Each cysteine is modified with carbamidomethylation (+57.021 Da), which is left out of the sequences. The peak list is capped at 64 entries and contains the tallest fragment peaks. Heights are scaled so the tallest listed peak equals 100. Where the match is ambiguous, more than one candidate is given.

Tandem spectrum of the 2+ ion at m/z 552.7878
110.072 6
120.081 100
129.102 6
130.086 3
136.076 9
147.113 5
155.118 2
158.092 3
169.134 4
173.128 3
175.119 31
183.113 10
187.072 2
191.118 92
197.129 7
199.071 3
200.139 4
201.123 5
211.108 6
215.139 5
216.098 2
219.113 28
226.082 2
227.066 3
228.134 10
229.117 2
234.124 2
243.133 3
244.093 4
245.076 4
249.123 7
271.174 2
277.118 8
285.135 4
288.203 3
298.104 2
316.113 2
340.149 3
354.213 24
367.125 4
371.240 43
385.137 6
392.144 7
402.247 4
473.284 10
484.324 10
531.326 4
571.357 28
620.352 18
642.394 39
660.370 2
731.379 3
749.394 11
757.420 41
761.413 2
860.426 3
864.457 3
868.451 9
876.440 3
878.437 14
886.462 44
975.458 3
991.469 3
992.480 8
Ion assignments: 175.119 = y1, 371.240 = y3, 484.324 = y4, 571.357 = y5, 642.394 = y6, 757.420 = y7, 886.462 = y8, 219.113 = b2, 158.092 = y1-NH3, 354.213 = y3-NH3, 868.451 = y8-H2O, 191.118 = a2, 169.134 = int PV-CO, 173.128 = int SI-CO, 183.113 = int SI-H2O, 187.072 = int DA, 197.129 = int PV, 201.123 = int SI, 227.066 = int ED-H2O, 245.076 = int ED, 249.123 = int FE-CO, 277.118 = int FE, 298.104 = int EDA-H2O, 316.113 = int EDA, 392.144 = int FED, 120.081 = imm F
Top candidate: AFEDASIPVR (99%)
Mods: none
Formula: C49H77N13O16
Cleavages seen: 7 of 9
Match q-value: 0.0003
From protein: Chromatin complexes subunit BAP18-like (LOC118279137, A0A2H1V4Z7)
Position in protein: 83-92
Precursor neutral mass: 1103.561 Da
Residues whose order the peaks leave open: A1-F2, P8-V9

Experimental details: The study's record names Spodoptera frugiperda and Trichoplusia ni. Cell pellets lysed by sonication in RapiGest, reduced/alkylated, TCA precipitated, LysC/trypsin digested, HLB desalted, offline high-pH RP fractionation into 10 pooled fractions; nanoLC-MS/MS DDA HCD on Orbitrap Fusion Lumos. Recorded for this sample: strain: Sf21; material: cells; extract: tryptic peptides, high pH reversed-phase prefractionated; method: MaxQuant Andromeda peak list, HCD FTMS. Digest: trypsin. Peaks come from MaxQuant's processed lists, in which most multiply charged fragments are given as 1+.